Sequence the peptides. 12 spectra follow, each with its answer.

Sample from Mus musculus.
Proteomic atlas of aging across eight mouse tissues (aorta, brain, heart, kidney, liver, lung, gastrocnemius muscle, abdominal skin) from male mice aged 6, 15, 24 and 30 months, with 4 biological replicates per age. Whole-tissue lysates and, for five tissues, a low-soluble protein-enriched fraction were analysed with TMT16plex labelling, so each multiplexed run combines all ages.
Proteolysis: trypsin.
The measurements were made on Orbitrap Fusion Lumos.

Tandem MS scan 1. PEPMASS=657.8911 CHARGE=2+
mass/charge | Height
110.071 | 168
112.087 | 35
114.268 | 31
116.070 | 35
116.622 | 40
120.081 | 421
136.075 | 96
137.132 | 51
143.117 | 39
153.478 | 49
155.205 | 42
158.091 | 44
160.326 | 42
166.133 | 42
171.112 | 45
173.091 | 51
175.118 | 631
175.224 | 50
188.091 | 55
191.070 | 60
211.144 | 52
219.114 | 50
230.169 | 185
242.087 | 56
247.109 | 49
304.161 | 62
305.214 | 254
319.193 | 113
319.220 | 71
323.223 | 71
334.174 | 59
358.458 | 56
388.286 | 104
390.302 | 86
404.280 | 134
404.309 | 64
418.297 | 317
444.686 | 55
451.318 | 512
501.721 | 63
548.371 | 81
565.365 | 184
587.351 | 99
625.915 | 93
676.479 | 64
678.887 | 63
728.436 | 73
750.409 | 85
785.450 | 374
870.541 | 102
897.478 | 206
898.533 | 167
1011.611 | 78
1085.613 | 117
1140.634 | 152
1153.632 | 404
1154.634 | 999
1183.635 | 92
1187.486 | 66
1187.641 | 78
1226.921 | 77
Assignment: [TMTpro]-LFYGLIER, 0.99
Fragment matches: 112.087 [imm. R-17] | 120.081 [imm. F] | 136.075 [imm. Y] | 158.091 [y1-17] | 175.118 [y1] | 304.161 [y2] | 305.214 [cleaved tag] | 334.174 [int YGL] | 390.302 [a1] | 418.297 [b1] | 565.365 [b2] | 587.351 [y5] | 750.409 [y6] | 785.450 [b4] | 870.541 [a5] | 897.478 [y7] | 898.533 [b5] | 1011.611 [b6]

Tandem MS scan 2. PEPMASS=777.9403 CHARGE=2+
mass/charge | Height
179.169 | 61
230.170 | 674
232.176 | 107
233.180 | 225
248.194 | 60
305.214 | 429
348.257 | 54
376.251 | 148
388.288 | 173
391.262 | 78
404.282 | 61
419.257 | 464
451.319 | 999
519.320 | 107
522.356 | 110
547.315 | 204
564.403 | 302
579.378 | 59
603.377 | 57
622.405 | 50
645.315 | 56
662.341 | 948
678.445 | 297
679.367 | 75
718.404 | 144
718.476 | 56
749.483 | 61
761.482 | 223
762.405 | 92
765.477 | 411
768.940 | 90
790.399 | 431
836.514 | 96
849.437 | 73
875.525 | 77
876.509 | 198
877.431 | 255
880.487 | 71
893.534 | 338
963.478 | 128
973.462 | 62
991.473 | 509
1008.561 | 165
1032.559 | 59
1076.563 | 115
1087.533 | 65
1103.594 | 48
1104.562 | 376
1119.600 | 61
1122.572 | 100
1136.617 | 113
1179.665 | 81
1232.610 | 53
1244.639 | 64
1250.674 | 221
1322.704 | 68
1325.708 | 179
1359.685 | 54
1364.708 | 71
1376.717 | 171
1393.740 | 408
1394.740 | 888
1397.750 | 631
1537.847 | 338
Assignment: [TMTpro]-NQDQSNLK[TMTpro], 0.99
Fragment matches: 305.214 [cleaved tag] | 391.262 [a1] | 419.257 [b1] | 451.319 [y1] | 519.320 [a2] | 547.315 [b2] | 564.403 [y2] | 645.315 [b3-17] | 662.341 [b3] | 678.445 [y3] | 762.405 [a4] | 765.477 [y4] | 768.940 [prec-18^2+] | 790.399 [b4] | 849.437 [a5] | 875.525 [y5-18] | 876.509 [y5-17] | 877.431 [b5] | 893.534 [y5] | 963.478 [a6] | 973.462 [b6-18] | 991.473 [b6] | 1008.561 [y6] | 1076.563 [a7] | 1087.533 [b7-17] | 1104.562 [b7] | 1119.600 [y7-17] | 1136.617 [y7]

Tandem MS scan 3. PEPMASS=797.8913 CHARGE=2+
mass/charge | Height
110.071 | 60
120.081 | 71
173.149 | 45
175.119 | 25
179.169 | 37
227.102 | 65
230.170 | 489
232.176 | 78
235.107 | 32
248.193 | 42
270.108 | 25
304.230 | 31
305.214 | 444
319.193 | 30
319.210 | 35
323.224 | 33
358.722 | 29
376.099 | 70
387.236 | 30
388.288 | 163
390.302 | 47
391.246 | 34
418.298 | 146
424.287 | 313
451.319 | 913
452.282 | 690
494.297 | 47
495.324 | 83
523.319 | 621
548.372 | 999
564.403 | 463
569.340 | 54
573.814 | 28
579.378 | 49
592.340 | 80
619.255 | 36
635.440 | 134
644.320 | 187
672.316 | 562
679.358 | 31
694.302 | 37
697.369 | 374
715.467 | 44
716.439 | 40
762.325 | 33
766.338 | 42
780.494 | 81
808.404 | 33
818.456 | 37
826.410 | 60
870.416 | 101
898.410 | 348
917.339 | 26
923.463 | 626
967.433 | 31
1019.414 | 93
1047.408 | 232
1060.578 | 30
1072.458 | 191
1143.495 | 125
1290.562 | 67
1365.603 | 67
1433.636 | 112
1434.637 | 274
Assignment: [+304.2071]-FAC[+45.9877]PEC[+45.9877]PK[+304.2071], 0.90
Fragment matches: 120.081 [imm. F] | 227.102 [int PE] | 305.214 [cleaved tag] | 376.099 [int C[+45.9877]PE] | 424.287 [a1] | 451.319 [y1] | 452.282 [b1] | 495.324 [a2] | 523.319 [b2] | 548.372 [y2] | 644.320 [a3] | 672.316 [b3] | 679.358 [y3-18] | 697.369 [y3] | 808.404 [y4-18] | 826.410 [y4] | 870.416 [a5] | 898.410 [b5] | 923.463 [y5] | 1019.414 [a6] | 1047.408 [b6] | 1072.458 [y6] | 1143.495 [y7]

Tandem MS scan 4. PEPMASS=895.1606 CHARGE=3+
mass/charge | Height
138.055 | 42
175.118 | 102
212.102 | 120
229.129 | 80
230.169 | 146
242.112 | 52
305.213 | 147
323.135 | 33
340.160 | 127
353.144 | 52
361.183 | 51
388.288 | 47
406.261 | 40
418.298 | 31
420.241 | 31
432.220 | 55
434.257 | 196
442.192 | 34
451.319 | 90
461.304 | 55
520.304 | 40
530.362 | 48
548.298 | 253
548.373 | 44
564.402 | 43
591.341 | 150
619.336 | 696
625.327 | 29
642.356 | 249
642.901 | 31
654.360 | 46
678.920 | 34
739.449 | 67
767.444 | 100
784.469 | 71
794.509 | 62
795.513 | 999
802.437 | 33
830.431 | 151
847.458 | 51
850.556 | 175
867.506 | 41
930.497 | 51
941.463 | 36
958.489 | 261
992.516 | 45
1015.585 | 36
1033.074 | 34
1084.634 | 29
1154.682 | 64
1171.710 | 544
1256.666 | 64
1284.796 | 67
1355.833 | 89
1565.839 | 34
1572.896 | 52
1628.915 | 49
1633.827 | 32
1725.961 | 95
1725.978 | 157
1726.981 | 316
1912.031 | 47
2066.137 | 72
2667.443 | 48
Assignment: [TMTpro]-ENAPNQPGSEALPK[TMTpro]PLAGER, 0.99
Fragment matches: 175.118 [y1] | 212.102 [int PN] | 242.112 [int PGS] | 305.213 [cleaved tag] | 340.160 [int PNQ] | 361.183 [y3] | 406.261 [a1] | 432.220 [y4] | 434.257 [b1] | 442.192 [int PGSEA] | 520.304 [a2] | 530.362 [int PK[TMTpro]] | 548.298 [b2] | 591.341 [a3] | 619.336 [b3] | 625.327 [y6-17] | 642.356 [y6] | 642.901 [y9^2+] | 802.437 [a5] | 830.431 [b5] | 930.497 [a6] | 941.463 [b6-17] | 958.489 [b6] | 1033.074 [y17^2+] | 1154.682 [y8-17] | 1171.710 [y8] | 1284.796 [y9] | 1355.833 [y10] | 1628.915 [y13] | 1725.978 [y14] | 1726.981 [y14 iso1]

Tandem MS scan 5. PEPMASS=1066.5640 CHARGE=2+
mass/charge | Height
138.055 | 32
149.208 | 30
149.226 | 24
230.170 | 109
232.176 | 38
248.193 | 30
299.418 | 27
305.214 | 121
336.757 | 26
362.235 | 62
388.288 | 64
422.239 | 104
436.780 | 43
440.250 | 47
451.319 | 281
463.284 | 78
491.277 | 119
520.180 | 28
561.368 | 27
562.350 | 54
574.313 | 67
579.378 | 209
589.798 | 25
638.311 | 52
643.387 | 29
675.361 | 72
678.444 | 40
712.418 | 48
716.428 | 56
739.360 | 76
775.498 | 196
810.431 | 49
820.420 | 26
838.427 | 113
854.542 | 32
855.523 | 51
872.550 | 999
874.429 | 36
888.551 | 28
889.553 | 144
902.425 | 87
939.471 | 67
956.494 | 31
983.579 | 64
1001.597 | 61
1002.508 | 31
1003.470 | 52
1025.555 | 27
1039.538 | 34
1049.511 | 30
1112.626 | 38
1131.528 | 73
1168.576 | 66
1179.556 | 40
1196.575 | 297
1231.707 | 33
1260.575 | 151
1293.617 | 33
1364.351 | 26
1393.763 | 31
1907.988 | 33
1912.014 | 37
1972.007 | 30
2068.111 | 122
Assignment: [TMTpro]-GEM[Oxidation]TYTQEPPVQK[TMTpro], 0.99
Fragment matches: 305.214 [cleaved tag] | 362.235 [b1] | 422.239 [int PPVQ] | 451.319 [y1] | 463.284 [a2] | 491.277 [b2] | 561.368 [y2-18] | 562.350 [y2-17] | 574.313 [b3-64] | 579.378 [y2] | 638.311 [b3] | 675.361 [b4-64] | 678.444 [y3] | 739.360 [b4] | 775.498 [y4] | 838.427 [b5-64] | 855.523 [y5-17] | 872.550 [y5] | 874.429 [a5] | 902.425 [b5] | 939.471 [b6-64] | 983.579 [y6-18] | 1001.597 [y6] | 1003.470 [b6] | 1112.626 [y7-17] | 1131.528 [b7] | 1196.575 [b8-64] | 1260.575 [b8] | 1293.617 [b9-64] | 1393.763 [y9]

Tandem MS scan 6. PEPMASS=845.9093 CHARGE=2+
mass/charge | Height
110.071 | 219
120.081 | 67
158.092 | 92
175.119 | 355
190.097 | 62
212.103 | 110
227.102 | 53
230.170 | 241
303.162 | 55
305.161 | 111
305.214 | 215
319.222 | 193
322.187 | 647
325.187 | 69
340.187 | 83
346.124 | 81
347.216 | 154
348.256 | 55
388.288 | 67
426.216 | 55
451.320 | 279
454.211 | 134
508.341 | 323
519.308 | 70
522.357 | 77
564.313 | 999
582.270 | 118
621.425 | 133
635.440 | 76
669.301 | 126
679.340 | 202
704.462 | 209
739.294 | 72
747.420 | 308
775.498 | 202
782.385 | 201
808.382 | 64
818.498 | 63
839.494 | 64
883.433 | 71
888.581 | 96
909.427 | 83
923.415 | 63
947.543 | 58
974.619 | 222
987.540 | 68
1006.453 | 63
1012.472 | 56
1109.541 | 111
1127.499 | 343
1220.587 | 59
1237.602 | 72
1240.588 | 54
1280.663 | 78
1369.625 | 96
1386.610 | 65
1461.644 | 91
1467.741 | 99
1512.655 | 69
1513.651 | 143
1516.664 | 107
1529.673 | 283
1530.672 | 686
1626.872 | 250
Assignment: [+304.2071]-C[+45.9877]QSLTEDLEFR, 0.90
Fragment matches: 120.081 [imm. F] | 158.092 [y1-17] | 175.119 [y1] | 305.161 [y2-17] | 305.214 [cleaved tag] | 322.187 [y2] | 346.124 [int TED] | 426.216 [a1] | 454.211 [b1] | 564.313 [y4] | 582.270 [b2] | 669.301 [b3] | 679.340 [y5] | 782.385 [b4] | 808.382 [y6] | 883.433 [b5] | 909.427 [y7] | 1012.472 [b6] | 1109.541 [y9] | 1127.499 [b7] | 1220.587 [y10-17] | 1237.602 [y10] | 1240.588 [b8] | 1369.625 [b9]

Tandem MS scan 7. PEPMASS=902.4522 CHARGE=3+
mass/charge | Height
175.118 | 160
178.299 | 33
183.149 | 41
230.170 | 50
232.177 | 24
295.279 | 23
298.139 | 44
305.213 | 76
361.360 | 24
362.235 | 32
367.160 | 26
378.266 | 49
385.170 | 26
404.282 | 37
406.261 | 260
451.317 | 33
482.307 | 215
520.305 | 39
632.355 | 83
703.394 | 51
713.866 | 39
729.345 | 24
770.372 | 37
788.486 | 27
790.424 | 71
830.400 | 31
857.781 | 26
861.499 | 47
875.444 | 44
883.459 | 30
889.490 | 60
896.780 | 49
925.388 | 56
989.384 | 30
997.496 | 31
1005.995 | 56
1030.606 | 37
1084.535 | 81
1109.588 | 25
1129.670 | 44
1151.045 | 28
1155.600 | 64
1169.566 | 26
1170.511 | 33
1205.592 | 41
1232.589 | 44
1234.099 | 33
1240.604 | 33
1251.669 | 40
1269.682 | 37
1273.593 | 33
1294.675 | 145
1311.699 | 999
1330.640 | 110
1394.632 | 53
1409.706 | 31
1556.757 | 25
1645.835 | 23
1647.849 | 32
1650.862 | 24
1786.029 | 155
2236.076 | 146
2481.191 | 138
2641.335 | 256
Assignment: [+304.2071]-TPEASVM[+15.9949]NEDPISNLC[+45.9877]RPPLR, 0.90
Fragment matches: 175.118 [y1] | 298.139 [int PEA] | 305.213 [cleaved tag] | 378.266 [a1] | 385.170 [int PEAS] | 406.261 [b1] | 482.307 [y4] | 632.355 [b3] | 703.394 [b4] | 713.866 [y12^2+] | 770.372 [y6-17] | 790.424 [b5] | 861.499 [a6] | 883.459 [y7-17] | 889.490 [b6] | 896.780 [prec-17^3+] | 997.496 [y8-17] | 1084.535 [y9-17] | 1294.675 [y11-17] | 1311.699 [y11] | 1330.640 [b10-64] | 1394.632 [b10] | 1409.706 [y12-17] | 2236.076 [y20-64]

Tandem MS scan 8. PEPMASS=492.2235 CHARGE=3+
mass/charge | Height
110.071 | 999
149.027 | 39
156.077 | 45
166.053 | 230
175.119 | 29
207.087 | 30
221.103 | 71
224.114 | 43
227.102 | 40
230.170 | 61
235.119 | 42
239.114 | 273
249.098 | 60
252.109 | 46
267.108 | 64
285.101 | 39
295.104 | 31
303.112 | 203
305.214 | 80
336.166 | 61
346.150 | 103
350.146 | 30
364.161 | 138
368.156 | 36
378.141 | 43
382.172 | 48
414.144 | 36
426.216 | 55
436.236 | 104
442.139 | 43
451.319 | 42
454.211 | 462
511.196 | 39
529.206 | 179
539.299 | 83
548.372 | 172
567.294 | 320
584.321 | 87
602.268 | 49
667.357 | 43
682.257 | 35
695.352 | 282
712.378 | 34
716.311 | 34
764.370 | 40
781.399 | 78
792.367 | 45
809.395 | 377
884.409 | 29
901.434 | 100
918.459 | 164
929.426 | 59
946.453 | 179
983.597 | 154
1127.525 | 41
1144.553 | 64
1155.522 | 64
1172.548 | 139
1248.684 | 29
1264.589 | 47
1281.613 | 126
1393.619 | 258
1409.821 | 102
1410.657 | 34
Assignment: [+304.2071]-C[+45.9877]LQNHPEHM[+15.9949], 0.90
Fragment matches: 110.071 [imm. H] | 166.053 [y1] | 224.114 [int NH-28] | 227.102 [int PE] | 235.119 [int HP] | 239.114 [y2-64] | 249.098 [int EH-18] | 252.109 [int NH] | 267.108 [int EH] | 285.101 [y2-18] | 303.112 [y2] | 305.214 [cleaved tag] | 346.150 [int HPE-18] | 364.161 [int HPE] | 368.156 [y3-64] | 414.144 [y3-18] | 426.216 [a1] | 454.211 [b1] | 511.196 [y4-18] | 529.206 [y4] | 539.299 [a2] | 567.294 [b2] | 602.268 [y5-64] | 667.357 [a3] | 695.352 [b3] | 716.311 [y6-64] | 781.399 [a4] | 792.367 [b4-17] | 809.395 [b4] | 918.459 [a5] | 929.426 [b5-17] | 946.453 [b5] | 1144.553 [a7] | 1155.522 [b7-17] | 1172.548 [b7]

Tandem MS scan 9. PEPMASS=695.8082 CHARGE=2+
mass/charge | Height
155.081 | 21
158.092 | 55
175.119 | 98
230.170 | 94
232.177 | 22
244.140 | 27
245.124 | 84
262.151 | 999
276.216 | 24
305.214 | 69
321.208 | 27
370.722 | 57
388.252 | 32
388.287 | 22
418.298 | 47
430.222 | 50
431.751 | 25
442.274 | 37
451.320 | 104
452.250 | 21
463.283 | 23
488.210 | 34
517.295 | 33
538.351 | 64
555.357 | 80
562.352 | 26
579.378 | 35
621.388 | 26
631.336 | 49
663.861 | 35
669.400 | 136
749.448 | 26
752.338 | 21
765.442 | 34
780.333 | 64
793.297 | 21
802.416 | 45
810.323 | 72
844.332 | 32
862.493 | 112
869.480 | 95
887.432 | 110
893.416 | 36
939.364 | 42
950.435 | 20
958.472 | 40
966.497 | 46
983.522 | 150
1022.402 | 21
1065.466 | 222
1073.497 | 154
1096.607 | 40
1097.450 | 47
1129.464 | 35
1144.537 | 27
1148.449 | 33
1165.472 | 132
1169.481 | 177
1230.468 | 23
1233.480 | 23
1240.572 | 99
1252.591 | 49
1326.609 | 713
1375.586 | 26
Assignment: [+304.2071]-M[+15.9949]ENC[+45.9877]LGDSR, 0.90
Fragment matches: 158.092 [y1-17] | 175.119 [y1] | 244.140 [y2-18] | 245.124 [y2-17] | 262.151 [y2] | 305.214 [cleaved tag] | 452.250 [b1] | 517.295 [b2-64] | 631.336 [b3-64] | 780.333 [b4-64] | 793.297 [y7-17] | 810.323 [y7] | 844.332 [b4] | 893.416 [b5-64] | 939.364 [y8] | 950.435 [b6-64] | 1065.466 [b7-64] | 1129.464 [b7]

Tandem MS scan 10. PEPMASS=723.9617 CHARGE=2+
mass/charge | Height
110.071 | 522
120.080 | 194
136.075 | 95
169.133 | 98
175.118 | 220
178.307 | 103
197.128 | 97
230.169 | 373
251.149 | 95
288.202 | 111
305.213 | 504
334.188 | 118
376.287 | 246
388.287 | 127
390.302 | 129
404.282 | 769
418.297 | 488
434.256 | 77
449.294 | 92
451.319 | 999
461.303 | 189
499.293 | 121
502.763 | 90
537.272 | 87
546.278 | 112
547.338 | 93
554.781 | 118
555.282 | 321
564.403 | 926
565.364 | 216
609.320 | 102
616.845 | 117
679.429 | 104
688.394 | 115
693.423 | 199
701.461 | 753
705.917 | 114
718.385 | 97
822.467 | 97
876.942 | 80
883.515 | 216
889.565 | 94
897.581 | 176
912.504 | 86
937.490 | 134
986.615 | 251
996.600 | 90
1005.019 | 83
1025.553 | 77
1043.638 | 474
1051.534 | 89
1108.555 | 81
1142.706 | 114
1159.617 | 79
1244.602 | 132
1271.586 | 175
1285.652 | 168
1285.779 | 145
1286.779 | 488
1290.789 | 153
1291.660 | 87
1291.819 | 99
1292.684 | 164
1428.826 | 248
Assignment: [TMTpro]-VGPPLDIK[TMTpro], 0.98
Fragment matches: 305.213 [cleaved tag] | 376.287 [a1] | 404.282 [b1] | 451.319 [y1] | 461.303 [b2] | 564.403 [y2] | 679.429 [y3] | 883.515 [b6] | 889.565 [y5] | 986.615 [y6] | 996.600 [b7] | 1043.638 [y7]

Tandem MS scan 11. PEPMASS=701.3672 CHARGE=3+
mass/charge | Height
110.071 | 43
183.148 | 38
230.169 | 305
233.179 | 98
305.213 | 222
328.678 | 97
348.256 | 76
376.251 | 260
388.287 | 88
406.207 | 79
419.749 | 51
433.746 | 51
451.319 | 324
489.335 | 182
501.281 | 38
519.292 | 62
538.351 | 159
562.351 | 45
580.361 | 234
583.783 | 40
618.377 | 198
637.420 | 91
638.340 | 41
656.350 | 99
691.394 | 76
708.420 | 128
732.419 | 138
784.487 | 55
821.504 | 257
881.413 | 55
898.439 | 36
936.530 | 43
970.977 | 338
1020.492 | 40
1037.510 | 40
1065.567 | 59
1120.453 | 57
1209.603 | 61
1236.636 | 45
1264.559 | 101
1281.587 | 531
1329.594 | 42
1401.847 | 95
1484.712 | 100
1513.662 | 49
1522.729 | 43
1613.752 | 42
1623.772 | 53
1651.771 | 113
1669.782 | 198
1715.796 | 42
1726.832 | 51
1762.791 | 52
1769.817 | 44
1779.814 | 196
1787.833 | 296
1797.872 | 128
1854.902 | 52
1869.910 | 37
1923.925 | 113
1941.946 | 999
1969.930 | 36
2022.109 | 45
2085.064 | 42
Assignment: [+304.2071]-ALENC[+45.9877]REDLQEK[+304.2071], 0.90
Fragment matches: 305.213 [cleaved tag] | 348.256 [a1] | 376.251 [b1] | 451.319 [y1] | 489.335 [b2] | 562.351 [y2-18] | 580.361 [y2] | 583.783 [b7^2+] | 618.377 [b3] | 691.394 [y3-17] | 708.420 [y3] | 732.419 [b4] | 821.504 [y4] | 881.413 [b5] | 936.530 [y5] | 1020.492 [b6-17] | 1037.510 [b6] | 1065.567 [y6] | 1264.559 [b8-17] | 1281.587 [b8] | 1484.712 [y9] | 1522.729 [b10] | 1613.752 [y10] | 1623.772 [a11] | 1651.771 [b11] | 1726.832 [y11]

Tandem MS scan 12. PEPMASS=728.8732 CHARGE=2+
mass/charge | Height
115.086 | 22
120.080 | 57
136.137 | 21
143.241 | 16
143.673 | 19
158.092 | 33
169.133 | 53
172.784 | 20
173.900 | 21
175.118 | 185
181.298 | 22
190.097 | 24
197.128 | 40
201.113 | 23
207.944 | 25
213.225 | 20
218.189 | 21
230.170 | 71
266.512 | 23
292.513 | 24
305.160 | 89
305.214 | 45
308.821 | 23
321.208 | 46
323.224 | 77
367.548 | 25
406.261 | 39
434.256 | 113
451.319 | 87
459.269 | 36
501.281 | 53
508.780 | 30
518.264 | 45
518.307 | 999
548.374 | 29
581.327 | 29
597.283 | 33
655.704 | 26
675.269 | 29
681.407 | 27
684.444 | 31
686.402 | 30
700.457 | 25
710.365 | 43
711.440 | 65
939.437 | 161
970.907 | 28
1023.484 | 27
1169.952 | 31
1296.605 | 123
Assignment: [TMTpro]-EFENDPVFR, 0.90
Fragment matches: 120.080 [imm. F] | 158.092 [y1-17] | 169.133 [int PV-28] | 175.118 [y1] | 197.128 [int PV] | 305.160 [y2-17] | 305.214 [cleaved tag] | 406.261 [a1] | 434.256 [b1] | 501.281 [y4-17] | 518.307 [y4] | 581.327 [b2] | 710.365 [b3] | 939.437 [b5] | 1023.484 [y8]